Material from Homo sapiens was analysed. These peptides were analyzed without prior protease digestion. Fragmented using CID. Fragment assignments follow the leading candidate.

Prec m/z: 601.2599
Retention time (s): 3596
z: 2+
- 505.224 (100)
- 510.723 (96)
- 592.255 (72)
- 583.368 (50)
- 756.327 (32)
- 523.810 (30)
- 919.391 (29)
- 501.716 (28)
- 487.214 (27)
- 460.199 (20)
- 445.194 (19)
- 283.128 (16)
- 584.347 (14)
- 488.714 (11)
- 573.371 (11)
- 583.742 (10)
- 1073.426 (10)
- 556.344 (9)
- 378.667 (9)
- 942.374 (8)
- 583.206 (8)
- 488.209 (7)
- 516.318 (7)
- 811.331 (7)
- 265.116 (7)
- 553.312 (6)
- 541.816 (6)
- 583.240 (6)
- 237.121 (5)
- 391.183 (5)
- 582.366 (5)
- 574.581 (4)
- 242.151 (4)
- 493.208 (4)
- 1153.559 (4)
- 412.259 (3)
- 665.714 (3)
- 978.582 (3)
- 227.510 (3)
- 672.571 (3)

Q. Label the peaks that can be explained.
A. y2 at 283.128; y7 at 811.331; y8 at 942.374; y9 at 1073.426; b3 at 391.183; b4 at 505.224; b7 at 756.327; b7²⁺ at 378.667; b8 at 919.391; b8²⁺ at 460.199; b9²⁺ at 510.723; y2-H2O at 265.116; b4-H2O at 487.214; b9-H2O²⁺ at 501.716; parent-H2O²⁺ at 592.255

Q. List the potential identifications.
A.
1. KMMNGGHYTY: confident

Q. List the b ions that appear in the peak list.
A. b3, b4, b7, b8 and b9.

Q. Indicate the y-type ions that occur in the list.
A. y2, y7, y8 and y9.

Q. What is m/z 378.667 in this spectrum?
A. m/z 378.667 corresponds to b7²⁺, i.e. the first 7 residues (KMMNGGH), charge 2+.

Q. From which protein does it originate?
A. Parkinson disease protein 7 (PARK7, Q99497), residues 132 to 141.